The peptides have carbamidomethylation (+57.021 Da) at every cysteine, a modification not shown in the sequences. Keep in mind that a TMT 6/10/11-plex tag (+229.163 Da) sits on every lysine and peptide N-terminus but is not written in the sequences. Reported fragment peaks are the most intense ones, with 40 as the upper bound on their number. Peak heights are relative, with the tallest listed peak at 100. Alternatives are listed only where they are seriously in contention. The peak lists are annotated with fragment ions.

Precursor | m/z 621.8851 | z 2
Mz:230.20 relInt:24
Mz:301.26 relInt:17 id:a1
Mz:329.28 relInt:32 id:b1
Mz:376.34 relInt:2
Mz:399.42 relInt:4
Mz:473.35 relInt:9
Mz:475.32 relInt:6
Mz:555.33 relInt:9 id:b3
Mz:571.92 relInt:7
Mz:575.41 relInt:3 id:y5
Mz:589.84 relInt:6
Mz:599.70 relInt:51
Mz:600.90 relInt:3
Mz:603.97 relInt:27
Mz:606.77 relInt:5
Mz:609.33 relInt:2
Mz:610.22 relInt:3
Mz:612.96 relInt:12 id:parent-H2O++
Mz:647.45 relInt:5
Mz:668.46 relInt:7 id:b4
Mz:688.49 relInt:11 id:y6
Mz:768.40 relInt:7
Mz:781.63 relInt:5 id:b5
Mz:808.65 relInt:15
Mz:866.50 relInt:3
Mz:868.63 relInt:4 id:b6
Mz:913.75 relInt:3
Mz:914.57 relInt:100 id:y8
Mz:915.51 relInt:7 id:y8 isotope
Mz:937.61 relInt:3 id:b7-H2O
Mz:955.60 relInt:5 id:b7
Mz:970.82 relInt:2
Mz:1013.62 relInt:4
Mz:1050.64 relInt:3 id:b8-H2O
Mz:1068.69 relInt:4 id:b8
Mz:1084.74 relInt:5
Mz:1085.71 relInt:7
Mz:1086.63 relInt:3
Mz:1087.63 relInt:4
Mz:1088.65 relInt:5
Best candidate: VPEIISSIR 0.99
Calculated mass: 1241.7546 Da
Precursor error: +0.8 ppm
Bond coverage: 7 of 8
Taxon: Homo sapiens
Measured neutral mass: 1241.756 Da

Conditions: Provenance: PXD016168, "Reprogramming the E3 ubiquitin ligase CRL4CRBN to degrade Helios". Source species: Homo sapiens. Recorded for this sample: run type: fraction series; strain: Jurkat; material: cells; health: T-cell acute lymphoblastic leukemia cell line; time: 4 hours; tmt channels: vehicle (DMSO) x3, ALV1 1 µM, ALV2 1 µM; fraction: 8. Protease: trypsin. Which instrument and fragmentation? Orbitrap Fusion Lumos and CID. Fragment tolerance: 0.5 m/z.